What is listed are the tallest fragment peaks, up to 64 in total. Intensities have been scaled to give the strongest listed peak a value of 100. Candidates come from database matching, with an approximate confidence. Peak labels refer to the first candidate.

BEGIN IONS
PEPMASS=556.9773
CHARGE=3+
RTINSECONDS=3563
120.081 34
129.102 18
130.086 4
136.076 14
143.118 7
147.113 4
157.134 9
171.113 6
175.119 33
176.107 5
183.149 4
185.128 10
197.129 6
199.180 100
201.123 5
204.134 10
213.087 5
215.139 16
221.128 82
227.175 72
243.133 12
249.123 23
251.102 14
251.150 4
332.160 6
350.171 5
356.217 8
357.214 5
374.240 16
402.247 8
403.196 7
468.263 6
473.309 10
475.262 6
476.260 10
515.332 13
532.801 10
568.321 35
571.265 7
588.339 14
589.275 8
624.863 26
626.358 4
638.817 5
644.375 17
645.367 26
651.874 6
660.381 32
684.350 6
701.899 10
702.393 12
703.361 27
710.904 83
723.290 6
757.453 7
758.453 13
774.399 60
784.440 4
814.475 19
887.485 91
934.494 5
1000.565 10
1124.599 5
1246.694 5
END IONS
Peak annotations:
120.081,Imm-F
175.119,y1
221.128,a2
249.123,b2
332.160,b3-H2O
350.171,b3
357.214,TAIA internal
403.196,b4-H2O
476.260,y8++
532.801,y9++
568.321,y10++
624.863,y11++
651.874,y12-NH3++
660.381,y12++
701.899,y13-H2O++
702.393,y13-NH3++
710.904,y13++
784.440,y14++
934.494,y8-NH3
Leading candidate: TFTAIALHLTGRPDR
Est. probability: 99%
Alternative assignments: n/a
Mods: none
Precursor error: -0.4 ppm
Share of listed intensity explained: 37%
Bond coverage: 8 of 14
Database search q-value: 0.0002
Source protein: Probable septum site-determining protein MinC (minC, A1BB80)
Taxon: Paracoccus denitrificans
Probably co-isolated: LLIADDVGIGK, charge 2, m/z 557.33; its peaks: y1 147.113, y2 204.134, b2 227.175, y4 374.240, y5 473.309, y6 588.339, y7 703.361, y8 774.399, y9 887.485, y10 1000.565

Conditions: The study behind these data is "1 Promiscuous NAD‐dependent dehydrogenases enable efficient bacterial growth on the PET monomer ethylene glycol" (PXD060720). Sample from Paracoccus denitrificans SD1. Sample details: material: cells. Protein digestion was performed with trypsin. MS instrument: Orbitrap Exploris 480 | fragmentation: HCD.